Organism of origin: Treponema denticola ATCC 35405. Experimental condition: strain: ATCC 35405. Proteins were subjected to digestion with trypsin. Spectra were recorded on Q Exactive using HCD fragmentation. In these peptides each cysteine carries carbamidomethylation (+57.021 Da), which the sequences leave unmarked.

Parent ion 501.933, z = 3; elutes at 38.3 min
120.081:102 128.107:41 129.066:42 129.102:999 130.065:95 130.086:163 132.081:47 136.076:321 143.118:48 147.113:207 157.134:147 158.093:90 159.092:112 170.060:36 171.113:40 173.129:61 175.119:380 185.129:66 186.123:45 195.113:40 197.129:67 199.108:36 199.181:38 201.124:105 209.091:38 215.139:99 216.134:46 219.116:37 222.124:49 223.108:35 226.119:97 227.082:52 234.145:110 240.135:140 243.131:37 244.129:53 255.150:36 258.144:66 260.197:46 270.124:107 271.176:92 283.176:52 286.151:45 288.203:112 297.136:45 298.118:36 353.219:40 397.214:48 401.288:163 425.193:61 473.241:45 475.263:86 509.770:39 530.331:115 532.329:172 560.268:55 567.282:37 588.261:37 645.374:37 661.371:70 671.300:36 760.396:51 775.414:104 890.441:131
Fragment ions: 175.119 (y1); 532.329 (y4); 401.288 (y3); 240.135 (b2-H2O); 890.441 (y7); 288.203 (y2); 775.414 (y6); 271.176 (y2-NH3); 158.093 (y1-NH3); 661.371 (y5); 258.144 (b2); 353.219 (b3-H2O); 509.770 (y8²⁺); 567.282 (y9²⁺)
Putative peptide: EKLDKDNEMILR
How sure: secure
Theoretical neutral mass: 1502.7763 Da; Intensity explained: 27%; Bonds covered: 10 of 11; From protein: Tyrosine--tRNA ligase (tyrS, Q73PD8); Protein positions: 383-394; Measured neutral mass: 1502.777 Da; Residues the ladder does not order: E1-K2